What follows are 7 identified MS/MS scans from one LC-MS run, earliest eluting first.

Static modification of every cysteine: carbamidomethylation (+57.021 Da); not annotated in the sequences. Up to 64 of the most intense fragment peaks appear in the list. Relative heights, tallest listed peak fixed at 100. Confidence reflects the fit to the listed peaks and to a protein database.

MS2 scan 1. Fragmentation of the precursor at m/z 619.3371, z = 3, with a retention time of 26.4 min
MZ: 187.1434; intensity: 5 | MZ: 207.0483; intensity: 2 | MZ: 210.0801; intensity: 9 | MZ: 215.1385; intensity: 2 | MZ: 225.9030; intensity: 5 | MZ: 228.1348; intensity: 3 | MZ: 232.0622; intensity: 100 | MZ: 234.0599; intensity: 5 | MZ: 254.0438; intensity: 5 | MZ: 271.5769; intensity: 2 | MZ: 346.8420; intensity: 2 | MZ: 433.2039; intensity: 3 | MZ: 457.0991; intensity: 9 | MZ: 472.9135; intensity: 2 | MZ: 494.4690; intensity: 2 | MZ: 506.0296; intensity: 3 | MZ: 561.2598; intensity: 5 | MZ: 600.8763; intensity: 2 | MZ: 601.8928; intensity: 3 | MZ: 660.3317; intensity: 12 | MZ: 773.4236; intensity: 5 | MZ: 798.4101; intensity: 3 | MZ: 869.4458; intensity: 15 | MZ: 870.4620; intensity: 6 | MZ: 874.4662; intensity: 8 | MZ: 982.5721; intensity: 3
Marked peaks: 433.2039: y_4 | 561.2598: y_5 | 660.3317: y_6 | 773.4236: y_7 | 798.4101: b_9 | 869.4458: b_10 | 874.4662: y_8
Rank 1: KAGNIAADGAITIVQDGNK (90%)

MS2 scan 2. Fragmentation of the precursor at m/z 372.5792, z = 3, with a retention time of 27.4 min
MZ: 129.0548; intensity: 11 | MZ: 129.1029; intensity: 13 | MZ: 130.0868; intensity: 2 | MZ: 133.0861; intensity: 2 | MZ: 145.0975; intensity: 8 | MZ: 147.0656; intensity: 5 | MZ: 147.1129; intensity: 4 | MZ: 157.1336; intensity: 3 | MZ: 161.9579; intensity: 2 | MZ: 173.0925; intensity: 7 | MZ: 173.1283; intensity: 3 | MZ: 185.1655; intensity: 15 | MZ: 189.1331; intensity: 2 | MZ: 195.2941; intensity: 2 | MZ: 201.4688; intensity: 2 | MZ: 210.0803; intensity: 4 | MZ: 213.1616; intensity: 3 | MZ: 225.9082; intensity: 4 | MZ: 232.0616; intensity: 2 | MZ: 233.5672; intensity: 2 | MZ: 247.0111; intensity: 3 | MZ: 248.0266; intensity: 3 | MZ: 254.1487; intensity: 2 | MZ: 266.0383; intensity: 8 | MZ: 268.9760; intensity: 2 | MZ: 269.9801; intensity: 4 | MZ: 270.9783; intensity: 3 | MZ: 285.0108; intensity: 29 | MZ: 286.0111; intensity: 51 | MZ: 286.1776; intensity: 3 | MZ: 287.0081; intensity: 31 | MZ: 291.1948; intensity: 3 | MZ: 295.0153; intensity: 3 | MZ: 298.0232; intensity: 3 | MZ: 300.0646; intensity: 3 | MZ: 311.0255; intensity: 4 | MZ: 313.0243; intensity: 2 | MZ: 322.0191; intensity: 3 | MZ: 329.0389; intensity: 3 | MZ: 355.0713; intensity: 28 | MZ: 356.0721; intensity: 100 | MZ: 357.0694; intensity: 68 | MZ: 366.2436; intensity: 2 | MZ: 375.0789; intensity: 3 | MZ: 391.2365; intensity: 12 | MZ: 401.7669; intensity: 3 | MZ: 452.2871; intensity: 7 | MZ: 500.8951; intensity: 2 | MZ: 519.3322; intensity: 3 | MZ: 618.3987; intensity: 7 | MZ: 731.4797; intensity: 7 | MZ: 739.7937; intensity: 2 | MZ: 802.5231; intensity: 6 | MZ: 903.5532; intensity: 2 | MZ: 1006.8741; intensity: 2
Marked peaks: 129.1029: y_1-H2O | 130.0868: y_1-NH3 | 147.1129: y_1 | 185.1655: a_2 | 213.1616: b_2 | 366.2436: y_6^2 | 391.2365: y_3 | 401.7669: y_7^2 | 452.2871: y_8^2 | 519.3322: y_4 | 618.3987: y_5 | 731.4797: y_6 | 802.5231: y_7 | 903.5532: y_8
Rank 1: LVTAIVKPFK (90%)

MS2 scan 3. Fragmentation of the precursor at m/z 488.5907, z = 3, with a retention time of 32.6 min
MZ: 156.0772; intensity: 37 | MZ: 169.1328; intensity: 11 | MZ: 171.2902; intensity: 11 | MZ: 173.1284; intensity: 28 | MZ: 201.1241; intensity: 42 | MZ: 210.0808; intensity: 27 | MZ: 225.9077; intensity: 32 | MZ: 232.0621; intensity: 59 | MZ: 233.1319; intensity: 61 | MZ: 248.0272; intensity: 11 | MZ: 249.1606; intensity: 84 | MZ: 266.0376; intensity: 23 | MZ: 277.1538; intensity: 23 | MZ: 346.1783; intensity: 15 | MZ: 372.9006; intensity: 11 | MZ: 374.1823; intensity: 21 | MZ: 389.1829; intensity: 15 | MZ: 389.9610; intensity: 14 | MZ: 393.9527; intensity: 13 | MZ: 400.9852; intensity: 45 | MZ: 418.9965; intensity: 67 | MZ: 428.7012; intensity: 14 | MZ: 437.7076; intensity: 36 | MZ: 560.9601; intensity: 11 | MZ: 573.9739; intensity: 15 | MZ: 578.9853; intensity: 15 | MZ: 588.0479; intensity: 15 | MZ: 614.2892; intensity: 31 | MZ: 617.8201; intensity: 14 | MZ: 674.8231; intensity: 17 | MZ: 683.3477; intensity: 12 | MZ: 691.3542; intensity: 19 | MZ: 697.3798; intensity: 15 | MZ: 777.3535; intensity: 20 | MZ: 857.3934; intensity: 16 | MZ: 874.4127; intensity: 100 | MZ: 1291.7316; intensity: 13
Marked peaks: 249.1606: a_2 | 277.1538: b_2 | 346.1783: b_3-H2O | 389.1829: y_6^2 | 428.7012: y_7-H2O^2 | 437.7076: y_7^2 | 614.2892: y_5 | 777.3535: y_6 | 857.3934: y_7-NH3 | 874.4127: y_7
Rank 1: YLSLIPYTDNHK (90%)

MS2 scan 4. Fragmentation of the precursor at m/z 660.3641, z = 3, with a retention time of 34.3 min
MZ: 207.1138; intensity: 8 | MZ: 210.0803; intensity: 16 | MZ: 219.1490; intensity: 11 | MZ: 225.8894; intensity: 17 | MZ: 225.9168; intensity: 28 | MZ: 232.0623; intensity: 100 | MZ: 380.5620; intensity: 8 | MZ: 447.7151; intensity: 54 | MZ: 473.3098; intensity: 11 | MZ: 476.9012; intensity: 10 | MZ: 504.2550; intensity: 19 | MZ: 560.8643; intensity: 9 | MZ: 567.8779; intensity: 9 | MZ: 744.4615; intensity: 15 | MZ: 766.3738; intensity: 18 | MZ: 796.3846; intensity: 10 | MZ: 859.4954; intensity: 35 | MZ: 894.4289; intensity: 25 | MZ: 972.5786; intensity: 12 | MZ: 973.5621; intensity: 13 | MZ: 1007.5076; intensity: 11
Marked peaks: 207.1138: a_2 | 447.7151: b_8^2 | 473.3098: y_5 | 504.2550: b_9^2 | 744.4615: y_8 | 766.3738: b_7 | 859.4954: y_9 | 894.4289: b_8 | 972.5786: y_10 | 1007.5076: b_9
Rank 1: YATHHGVQILDSAIIAAAK (90%)

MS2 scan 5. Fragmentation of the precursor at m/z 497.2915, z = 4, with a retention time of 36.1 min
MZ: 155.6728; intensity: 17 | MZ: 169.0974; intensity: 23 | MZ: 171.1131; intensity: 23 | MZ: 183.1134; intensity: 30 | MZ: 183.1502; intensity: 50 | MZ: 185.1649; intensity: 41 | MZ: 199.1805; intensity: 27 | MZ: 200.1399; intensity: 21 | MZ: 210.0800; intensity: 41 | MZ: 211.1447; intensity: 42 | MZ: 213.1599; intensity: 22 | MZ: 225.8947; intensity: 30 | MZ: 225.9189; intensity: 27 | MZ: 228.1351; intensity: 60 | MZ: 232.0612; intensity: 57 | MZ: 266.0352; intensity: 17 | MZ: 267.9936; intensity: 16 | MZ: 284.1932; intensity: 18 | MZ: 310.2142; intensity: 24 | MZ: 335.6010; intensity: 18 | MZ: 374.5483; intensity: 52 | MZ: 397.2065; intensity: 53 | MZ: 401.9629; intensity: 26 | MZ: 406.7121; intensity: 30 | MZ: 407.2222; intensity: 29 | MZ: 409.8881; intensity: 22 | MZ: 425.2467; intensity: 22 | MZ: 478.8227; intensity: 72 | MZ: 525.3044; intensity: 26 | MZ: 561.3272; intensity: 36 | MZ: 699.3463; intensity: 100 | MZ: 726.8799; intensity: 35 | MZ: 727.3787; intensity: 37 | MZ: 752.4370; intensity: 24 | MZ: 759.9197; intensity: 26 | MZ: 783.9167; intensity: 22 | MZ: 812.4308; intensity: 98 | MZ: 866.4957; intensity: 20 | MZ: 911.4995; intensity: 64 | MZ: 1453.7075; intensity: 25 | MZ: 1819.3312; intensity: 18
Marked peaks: 200.1399: a_2 | 228.1351: b_2 | 310.2142: int. PLV | 374.5483: y_10^3 | 561.3272: y_10^2 | 699.3463: y_6 | 812.4308: y_7 | 911.4995: y_8
Rank 1: LNLKPALDPLVIGTHQEK (90%)

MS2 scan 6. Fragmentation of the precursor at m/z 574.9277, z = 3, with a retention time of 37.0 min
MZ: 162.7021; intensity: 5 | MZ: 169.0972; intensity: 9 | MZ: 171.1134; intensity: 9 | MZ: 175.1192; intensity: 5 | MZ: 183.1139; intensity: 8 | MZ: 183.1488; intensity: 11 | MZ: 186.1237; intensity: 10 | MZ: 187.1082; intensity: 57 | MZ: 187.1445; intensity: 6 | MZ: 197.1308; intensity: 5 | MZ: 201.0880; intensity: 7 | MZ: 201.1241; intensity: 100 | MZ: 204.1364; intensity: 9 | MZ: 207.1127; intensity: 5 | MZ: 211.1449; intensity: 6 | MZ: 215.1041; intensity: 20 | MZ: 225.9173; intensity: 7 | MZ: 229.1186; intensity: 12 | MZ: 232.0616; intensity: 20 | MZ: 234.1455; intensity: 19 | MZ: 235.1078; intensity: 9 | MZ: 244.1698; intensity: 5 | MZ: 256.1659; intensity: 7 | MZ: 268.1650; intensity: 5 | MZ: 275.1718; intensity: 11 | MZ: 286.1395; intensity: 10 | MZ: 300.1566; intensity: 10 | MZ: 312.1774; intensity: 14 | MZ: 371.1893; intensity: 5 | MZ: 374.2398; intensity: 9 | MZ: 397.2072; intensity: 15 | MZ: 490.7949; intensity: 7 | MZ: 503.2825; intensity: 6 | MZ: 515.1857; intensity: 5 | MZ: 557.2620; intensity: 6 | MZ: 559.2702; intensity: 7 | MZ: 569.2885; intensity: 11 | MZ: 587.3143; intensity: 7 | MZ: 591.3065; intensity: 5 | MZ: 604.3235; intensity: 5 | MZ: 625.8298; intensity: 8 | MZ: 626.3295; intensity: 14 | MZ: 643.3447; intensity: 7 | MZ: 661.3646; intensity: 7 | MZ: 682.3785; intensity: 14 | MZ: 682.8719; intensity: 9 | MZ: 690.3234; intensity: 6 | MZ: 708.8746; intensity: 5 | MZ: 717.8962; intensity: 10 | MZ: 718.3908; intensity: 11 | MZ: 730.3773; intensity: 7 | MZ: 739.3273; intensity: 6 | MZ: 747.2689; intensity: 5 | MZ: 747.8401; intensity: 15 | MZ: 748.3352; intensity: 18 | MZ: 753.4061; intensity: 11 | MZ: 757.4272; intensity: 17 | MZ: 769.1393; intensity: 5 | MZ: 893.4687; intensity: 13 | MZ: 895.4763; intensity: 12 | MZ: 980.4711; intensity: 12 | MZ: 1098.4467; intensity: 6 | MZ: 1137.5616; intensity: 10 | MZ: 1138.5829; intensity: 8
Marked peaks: 201.1241: a_2 | 229.1186: b_2 | 234.1455: y_2 | 397.2072: y_3 | 515.1857: int. DFDH | 559.2702: y_9^2 | 643.3447: y_5 | 690.3234: y_11^2 | 730.3773: y_6 | 747.8401: y_12^2 | 748.3352: y_12^2 13C | 980.4711: y_8
Rank 1: DLDFDHSYSFVYSK (99%)

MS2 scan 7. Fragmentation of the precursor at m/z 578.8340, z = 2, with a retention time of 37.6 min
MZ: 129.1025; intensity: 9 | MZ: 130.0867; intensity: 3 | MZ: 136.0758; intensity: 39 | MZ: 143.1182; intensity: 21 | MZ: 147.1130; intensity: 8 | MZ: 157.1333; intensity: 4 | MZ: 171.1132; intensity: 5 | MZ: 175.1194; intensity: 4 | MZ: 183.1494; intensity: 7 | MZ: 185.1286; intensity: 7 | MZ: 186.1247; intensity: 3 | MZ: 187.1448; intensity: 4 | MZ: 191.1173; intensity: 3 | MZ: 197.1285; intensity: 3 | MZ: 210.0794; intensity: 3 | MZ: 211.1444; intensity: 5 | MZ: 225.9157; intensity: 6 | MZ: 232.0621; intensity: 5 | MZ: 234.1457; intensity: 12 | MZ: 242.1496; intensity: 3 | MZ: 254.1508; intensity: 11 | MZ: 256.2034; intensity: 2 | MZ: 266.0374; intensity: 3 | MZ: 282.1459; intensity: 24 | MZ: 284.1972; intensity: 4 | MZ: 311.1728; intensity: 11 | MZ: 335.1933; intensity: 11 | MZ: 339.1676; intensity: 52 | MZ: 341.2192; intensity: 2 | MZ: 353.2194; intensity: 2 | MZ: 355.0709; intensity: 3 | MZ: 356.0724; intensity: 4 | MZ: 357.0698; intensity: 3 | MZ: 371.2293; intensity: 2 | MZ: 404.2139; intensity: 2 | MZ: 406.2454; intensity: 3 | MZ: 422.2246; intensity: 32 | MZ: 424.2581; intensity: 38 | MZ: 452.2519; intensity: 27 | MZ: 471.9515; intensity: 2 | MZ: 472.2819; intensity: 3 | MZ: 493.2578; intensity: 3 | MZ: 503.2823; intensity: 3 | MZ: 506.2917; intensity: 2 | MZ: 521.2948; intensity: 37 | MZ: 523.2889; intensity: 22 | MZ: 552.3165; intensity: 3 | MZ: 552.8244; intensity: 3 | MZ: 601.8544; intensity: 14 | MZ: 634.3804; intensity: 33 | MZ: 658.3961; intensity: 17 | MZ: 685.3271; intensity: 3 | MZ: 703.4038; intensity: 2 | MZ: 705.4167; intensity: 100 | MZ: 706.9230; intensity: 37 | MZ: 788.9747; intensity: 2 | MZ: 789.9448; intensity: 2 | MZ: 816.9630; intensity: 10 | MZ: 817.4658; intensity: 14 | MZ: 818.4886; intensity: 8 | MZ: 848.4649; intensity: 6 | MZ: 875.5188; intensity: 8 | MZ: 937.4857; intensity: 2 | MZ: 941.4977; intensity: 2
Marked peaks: 129.1025: y_1-H2O | 130.0867: y_1-NH3 | 143.1182: int. GL-CO | 147.1130: y_1 | 157.1333: int. IA-CO | 171.1132: int. GL | 185.1286: int. IA | 234.1457: y_2 | 242.1496: int. GIA | 254.1508: a_3 | 282.1459: b_3 | 284.1972: int. LGI | 311.1728: a_4 | 335.1933: y_3 | 339.1676: b_4 | 341.2192: int. GLGI | 371.2293: int. AIVS | 404.2139: y_4-H2O | 422.2246: y_4 | 424.2581: a_5 | 452.2519: b_5 | 503.2823: y_5-H2O | 521.2948: y_5 | 523.2889: b_6 | 634.3804: y_6 | 705.4167: y_7 | 875.5188: y_9
Rank 1: (-17.03)-QGLGIAIVSTSK (99%)

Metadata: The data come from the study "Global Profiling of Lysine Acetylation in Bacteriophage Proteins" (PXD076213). The study profiles lysine acetylation across the proteome of the Acinetobacter baumannii phage vB_AbaM_DLP3. It compares purified phage particles with phage-infected host cells sampled 15 minutes after infection, and tests several protein solubilisation methods (urea, RapiGest, deoxycholate) to improve coverage. Digestion protease: trypsin. Fragmentation by HCD; spectra measured on Q Exactive HF.